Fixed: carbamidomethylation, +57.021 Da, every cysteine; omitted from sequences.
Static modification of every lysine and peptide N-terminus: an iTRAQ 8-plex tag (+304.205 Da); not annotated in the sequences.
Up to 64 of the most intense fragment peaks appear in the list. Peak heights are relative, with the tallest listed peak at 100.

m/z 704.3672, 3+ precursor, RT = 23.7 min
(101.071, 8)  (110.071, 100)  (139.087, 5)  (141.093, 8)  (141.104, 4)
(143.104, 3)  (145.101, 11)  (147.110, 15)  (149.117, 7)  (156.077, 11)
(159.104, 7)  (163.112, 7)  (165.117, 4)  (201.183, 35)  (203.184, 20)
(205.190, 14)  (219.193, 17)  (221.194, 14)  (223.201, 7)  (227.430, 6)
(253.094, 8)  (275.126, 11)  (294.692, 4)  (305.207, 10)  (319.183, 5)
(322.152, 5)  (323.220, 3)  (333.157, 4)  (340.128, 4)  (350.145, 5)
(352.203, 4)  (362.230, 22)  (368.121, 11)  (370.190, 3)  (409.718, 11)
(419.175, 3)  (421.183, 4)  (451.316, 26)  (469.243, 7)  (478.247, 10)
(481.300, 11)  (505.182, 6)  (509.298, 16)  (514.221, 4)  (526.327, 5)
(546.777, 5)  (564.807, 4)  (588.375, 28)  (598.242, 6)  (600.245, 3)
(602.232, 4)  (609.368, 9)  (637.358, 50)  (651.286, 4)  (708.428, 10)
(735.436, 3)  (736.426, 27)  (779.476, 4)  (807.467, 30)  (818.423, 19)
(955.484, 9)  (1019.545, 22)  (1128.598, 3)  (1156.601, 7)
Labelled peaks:
451.316,y1 +K
588.375,y2 +H
294.692,y2^2+
352.203,y3^2+ +D
818.423,y4 +N[+0.9840]
409.718,y4^2+
955.484,y5 +H
478.247,y5^2+
546.777,y6^2+ +H
362.230,b1 +G
509.298,b2 +F
637.358,b3 +Q
736.426,b4 +V
807.467,b5 +A
1019.545,b7 +PD
1156.601,b8 +H
469.243,y5-H2O^2+
481.300,a2
609.368,a3
708.428,a4
253.094,internal-DH
275.126,internal-HH
350.145,internal-PDH
368.121,internal-HN[+0.9840]D
421.183,internal-APDH
602.232,internal-PDHHN[+0.9840]
101.071,immonium Q
110.071,immonium H
Ranking:
1. GFQVAPDHHN[+0.9840]DHK (0.98)
Modifications: deamidation on N10; Theoretical neutral mass: 2110.0806 Da; Precursor error: -0.4 ppm; Bonds covered: 11 of 12; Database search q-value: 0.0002; Observed mass: 2110.080 Da; Order taken from the database: P6-D7

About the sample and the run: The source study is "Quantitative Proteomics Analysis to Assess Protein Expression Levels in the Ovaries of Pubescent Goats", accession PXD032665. Sample species: Capra hircus. The digest was prepared with trypsin. Mass spectrometer: Q Exactive HF.